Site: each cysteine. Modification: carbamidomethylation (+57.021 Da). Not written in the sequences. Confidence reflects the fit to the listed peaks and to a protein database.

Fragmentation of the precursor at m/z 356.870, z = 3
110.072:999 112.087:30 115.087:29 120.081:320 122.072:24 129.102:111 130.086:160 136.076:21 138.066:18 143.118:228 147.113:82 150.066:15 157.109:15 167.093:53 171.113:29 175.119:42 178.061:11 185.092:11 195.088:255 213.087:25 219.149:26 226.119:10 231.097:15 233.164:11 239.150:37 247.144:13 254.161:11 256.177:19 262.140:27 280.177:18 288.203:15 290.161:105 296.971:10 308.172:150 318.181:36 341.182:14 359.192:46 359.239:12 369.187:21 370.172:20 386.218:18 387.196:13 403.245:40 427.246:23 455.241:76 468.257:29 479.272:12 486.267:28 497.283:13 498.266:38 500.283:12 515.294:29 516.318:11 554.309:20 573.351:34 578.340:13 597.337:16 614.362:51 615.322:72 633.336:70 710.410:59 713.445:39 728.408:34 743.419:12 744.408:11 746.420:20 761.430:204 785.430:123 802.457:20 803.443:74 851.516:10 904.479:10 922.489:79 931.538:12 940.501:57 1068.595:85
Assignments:
147.113 → y1 +K
262.140 → y2 +D
359.192 → y3 +P
515.294 → y4 +R
614.362 → y5 +V
761.430 → y6 +F
931.538 → y8 +GI
195.088 → b2 +HG
308.172 → b3 +I
455.241 → b4 +F
554.309 → b5 +V
710.410 → b6 +R
922.489 → b8 +PD
129.102 → y1-H2O
130.086 → y1-NH3
341.182 → y3-H2O
497.283 → y4-H2O
498.266 → y4-NH3
597.337 → y5-NH3
743.419 → y6-H2O
744.408 → y6-NH3
290.161 → b3-H2O
904.479 → b8-H2O
167.093 → a2
280.177 → a3
427.246 → a4
1068.595 → precursor
143.118 → internal-GI-CO
171.113 → internal-GI
185.092 → internal-PD-CO
213.087 → internal-PD
219.149 → internal-FV-CO
247.144 → internal-FV
254.161 → internal-RP
256.177 → internal-VR
318.181 → internal-GIF
369.187 → internal-RPD
403.245 → internal-FVR
468.257 → internal-VRPD
110.072 → imm H
112.087 → imm R-NH3
120.081 → imm F
Matches:
1. HGIFVRPDK 99%
Monoisotopic mass: 1067.5876 Da
Bonds covered: 8 of 8
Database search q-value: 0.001
Precursor neutral mass: 1067.588 Da
Order not shown by the fragments: none

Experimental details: Species listed for the study: Spodoptera frugiperda and Trichoplusia ni. Sample details: strain: Sf21; material: cells; extract: tryptic peptides, high pH reversed-phase prefractionated; method: MaxQuant Andromeda peak list, HCD FTMS. The protease here was trypsin. Multiply charged fragments may be listed at their singly charged m/z, since the data were charge-deconvoluted.